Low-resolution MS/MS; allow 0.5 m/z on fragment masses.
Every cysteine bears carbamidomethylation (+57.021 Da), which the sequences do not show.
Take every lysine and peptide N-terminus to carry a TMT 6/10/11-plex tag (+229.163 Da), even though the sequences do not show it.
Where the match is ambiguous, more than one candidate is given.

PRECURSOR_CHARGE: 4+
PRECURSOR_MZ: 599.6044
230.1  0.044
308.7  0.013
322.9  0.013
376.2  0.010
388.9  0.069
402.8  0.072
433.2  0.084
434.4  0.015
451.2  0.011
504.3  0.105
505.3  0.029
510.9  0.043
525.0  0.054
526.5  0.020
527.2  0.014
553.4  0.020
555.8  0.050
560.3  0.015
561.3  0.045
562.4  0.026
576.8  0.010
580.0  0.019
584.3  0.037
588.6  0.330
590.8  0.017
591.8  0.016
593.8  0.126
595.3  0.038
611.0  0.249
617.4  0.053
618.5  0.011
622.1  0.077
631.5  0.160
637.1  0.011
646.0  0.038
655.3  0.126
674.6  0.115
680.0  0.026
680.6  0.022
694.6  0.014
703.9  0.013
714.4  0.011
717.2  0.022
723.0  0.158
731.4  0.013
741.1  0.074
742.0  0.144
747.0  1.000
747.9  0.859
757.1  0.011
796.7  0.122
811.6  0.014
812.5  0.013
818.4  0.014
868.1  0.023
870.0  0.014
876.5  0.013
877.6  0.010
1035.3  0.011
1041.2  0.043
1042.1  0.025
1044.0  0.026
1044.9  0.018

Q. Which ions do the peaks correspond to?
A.
433.2 → y(2)
504.3 → y(3)
617.4 → y(4)
588.6 → y(7)++
646.0 → y(8)++
674.6 → y(9)++
796.7 → y(11)++
402.8 → b(3)++
525.0 → b(5)++
611.0 → b(7)++
593.8 → b(10)+++
631.5 → b(11)+++
655.3 → b(12)+++
595.3 → p-H2O++++
434.4 → y(2) isotope
505.3 → y(3) isotope
618.5 → y(4) isotope

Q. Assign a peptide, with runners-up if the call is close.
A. {"GKCPFGDKSNLAGK": 0.99}

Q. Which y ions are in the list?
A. y2, y3, y4, y7, y8, y9 and y11.

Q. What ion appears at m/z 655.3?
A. The signal at m/z 655.3 is annotated b(12)+++: the first 12 residues (GKCPFGDKSNLA), charge 3+.

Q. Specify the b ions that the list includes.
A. b3, b5, b7, b10, b11 and b12.

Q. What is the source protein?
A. Aminopeptidase Y (APE3, P37302), residues 211 to 224.